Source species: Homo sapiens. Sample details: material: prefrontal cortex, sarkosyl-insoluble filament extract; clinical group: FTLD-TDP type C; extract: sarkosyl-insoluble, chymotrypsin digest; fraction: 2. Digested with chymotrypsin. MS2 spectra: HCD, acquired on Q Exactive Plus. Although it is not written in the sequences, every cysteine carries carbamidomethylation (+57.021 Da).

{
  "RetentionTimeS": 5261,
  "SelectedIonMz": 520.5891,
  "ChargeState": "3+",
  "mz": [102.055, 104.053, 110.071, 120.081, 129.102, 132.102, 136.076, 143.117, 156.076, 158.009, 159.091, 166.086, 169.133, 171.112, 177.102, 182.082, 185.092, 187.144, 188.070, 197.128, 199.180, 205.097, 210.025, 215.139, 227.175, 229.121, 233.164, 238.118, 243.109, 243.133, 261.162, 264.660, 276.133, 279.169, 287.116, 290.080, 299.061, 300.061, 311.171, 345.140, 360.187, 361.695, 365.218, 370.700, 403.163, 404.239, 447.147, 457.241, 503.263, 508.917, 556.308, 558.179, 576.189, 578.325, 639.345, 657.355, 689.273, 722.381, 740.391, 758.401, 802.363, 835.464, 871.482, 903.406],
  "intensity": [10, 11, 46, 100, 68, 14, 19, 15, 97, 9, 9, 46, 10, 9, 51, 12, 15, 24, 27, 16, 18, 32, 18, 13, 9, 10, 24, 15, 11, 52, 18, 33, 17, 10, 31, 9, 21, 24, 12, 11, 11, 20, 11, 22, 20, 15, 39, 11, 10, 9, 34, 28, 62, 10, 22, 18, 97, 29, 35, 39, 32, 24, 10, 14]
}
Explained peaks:
102.055 → Imm-E
104.053 → Imm-M
110.071 → Imm-H
156.076 → y1
169.133 → internal PV-CO
185.092 → internal SP
187.144 → internal TL-CO
197.128 → internal PV
199.180 → internal LL-CO
215.139 → internal TL
227.175 → internal LL
229.121 → b5²⁺
243.133 → internal LE
287.116 → y2
290.080 → internal EC
345.140 → y5²⁺
360.187 → b4
370.700 → b8-H2O²⁺
403.163 → internal LEC
447.147 → y3
457.241 → b5
556.308 → b6
558.179 → y4-H2O
576.189 → y4
639.345 → b7-H2O
657.355 → b7
689.273 → y5
740.391 → b8-H2O
758.401 → b8
802.363 → y6
871.482 → b9
903.406 → y7
Match: SGKSPVTTLLECMH (confidence 99%)
Molecular formula: C65H110N18O22S2; Calculated mass: 1558.7483 Da; From protein: Double-stranded RNA-specific adenosine deaminase (ADAR, P55265); Taxon: Homo sapiens; Neutral mass: 1558.745 Da